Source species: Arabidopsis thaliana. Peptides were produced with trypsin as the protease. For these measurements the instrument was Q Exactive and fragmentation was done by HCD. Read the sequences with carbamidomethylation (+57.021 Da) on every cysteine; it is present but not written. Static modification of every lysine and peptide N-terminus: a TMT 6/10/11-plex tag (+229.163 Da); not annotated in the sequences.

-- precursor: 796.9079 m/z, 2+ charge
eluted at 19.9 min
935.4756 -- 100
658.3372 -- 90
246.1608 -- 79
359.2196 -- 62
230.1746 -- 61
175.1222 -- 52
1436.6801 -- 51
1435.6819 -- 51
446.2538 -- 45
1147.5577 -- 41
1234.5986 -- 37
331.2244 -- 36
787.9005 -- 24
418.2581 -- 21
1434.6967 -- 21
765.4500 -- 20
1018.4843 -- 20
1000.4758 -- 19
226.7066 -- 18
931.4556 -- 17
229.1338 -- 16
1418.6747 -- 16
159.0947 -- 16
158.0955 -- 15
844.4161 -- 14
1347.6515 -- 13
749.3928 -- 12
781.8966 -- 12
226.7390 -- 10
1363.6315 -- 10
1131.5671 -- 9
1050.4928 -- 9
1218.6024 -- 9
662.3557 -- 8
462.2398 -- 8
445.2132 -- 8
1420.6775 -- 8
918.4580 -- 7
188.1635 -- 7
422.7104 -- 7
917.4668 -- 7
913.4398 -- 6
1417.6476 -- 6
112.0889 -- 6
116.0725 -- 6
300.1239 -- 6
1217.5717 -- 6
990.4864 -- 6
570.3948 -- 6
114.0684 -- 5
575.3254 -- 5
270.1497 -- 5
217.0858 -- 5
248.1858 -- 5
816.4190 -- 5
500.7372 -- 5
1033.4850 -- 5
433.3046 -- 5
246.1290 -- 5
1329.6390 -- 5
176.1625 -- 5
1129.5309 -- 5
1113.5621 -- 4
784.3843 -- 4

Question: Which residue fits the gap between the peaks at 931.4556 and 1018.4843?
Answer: The observed gap, 87.0287, agrees with the residue mass of serine (S), 87.0320.

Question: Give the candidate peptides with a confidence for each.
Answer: ESPDWSSLSEAR (firm, 99%)

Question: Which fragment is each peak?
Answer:
112.09  imm(R-NH3)
158.10  y1-NH3
159.09  imm(W)
175.12  y1
217.09  internal-SE
229.13  y2-NH3
230.17  tag ion
246.16  y2
300.12  internal-SPD
331.22  a1
359.22  b1
418.26  a2
445.21  y4-NH3
446.25  b2
462.24  y4
575.33  y5
658.34  b4
662.36  y6
749.39  y7
787.90  precursor-H2O^2+
816.42  a5
844.42  b5
913.44  b6-H2O
917.47  y8-H2O
918.46  y8-H2O isotope
931.46  b6
935.48  y8
990.49  a7
1000.48  b7-H2O
1018.48  b7
1033.49  y9-NH3
1113.56  b8-H2O
1131.57  b8
1147.56  y10
1217.57  y11-NH3
1218.60  b9
1234.60  y11
1329.64  b10-H2O
1347.65  b10

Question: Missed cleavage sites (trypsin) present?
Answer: The peptide contains none.